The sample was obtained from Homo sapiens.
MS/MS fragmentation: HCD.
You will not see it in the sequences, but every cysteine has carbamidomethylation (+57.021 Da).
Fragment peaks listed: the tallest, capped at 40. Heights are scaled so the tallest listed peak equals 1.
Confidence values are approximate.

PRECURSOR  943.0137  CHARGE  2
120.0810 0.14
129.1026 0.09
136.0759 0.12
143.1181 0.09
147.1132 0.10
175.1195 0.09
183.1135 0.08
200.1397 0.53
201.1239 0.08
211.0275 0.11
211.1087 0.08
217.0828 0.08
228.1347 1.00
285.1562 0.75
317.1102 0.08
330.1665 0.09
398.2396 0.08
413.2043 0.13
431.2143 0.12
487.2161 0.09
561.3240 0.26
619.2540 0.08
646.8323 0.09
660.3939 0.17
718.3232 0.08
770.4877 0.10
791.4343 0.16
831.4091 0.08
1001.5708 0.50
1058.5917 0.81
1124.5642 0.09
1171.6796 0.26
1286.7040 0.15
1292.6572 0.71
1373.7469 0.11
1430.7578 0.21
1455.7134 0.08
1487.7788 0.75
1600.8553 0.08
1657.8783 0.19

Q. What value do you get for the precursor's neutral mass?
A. The calculation (m/z − 1.00728) × 2 returns 1884.013 Da.

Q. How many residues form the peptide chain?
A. It has 19 residues.

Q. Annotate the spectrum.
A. 129.1026 [y1-H2O]; 147.1132 [y1]; 183.1135 [int(VT-H2O)]; 200.1397 [a2]; 201.1239 [int(VT)]; 211.1087 [b2-NH3]; 228.1347 [b2]; 285.1562 [b3]; 317.1102 [int(GGSD)]; 330.1665 [int(VTE)]; 398.2396 [b4]; 561.3240 [y5]; 660.3939 [y6]; 791.4343 [y7]; 1001.5708 [y9]; 1058.5917 [y10]; 1171.6796 [y11]; 1286.7040 [y12]; 1373.7469 [y13]; 1430.7578 [y14]; 1487.7788 [y15]; 1600.8553 [y16]; 1657.8783 [y17]

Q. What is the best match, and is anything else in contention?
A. NIGIGGSDLGPLMVTEALK
How sure: 99%

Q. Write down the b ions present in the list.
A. b2, b3 and b4.

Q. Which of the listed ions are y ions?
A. y1, y5, y6, y7, y9, y10, y11, y12, y13, y14, y15, y16 and y17.

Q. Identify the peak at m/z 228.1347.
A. m/z: 228.1347 | Ion: b2 | Description: the first 2 residues (NI), charge 1+